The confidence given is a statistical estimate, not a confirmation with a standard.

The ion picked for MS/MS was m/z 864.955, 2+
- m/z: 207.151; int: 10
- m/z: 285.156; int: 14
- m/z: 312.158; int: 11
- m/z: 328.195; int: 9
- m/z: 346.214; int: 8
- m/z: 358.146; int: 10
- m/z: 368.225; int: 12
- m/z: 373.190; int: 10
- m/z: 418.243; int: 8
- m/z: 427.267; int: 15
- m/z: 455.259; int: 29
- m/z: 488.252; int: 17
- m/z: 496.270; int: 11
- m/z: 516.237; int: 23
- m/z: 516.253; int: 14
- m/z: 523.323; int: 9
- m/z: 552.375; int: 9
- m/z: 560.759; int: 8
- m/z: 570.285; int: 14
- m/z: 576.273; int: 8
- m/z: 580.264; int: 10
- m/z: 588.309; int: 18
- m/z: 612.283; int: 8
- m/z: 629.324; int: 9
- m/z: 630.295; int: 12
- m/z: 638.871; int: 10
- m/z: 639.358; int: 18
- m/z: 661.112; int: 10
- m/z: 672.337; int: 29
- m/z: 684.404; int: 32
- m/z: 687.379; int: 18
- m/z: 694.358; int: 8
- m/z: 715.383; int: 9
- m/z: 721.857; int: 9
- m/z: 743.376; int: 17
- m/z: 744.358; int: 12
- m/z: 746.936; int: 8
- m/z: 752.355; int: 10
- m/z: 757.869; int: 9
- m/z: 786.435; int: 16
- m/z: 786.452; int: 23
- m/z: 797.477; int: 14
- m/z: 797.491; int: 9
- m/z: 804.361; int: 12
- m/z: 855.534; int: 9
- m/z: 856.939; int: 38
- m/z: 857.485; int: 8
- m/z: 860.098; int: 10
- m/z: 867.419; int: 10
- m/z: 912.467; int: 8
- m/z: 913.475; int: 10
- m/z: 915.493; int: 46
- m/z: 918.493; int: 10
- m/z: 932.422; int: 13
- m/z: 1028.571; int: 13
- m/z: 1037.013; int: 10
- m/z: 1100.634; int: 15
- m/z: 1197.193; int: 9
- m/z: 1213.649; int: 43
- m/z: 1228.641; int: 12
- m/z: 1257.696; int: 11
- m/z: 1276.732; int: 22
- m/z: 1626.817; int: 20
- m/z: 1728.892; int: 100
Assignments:
mz,ion
684.404,y6+
797.491,y7+
1228.641,y12+
373.190,b4+
630.295,b7+
804.361,b9+
932.422,b11+
612.283,b7-H2O+
1728.892,prec+
Best match: AMVAAGESSGALPAILDR
Chance of being right: 90%
Modified residues: none
Monoisotopic mass: 1727.8876 Da
Share of listed intensity explained: 21%
Backbone bonds with an ion: 6 of 17
Organism: Caulobacter vibrioides

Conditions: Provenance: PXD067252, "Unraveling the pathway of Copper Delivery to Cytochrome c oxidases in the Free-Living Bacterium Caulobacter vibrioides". The sample was taken from Caulobacter vibrioides NA1000. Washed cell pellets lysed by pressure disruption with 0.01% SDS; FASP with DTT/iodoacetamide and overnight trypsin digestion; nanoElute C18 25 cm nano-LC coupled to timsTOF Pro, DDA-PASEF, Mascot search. The sample: strain: NA1000; material: whole cells. Cleavage enzyme: trypsin. Mass spectrometer: timsTOF Pro.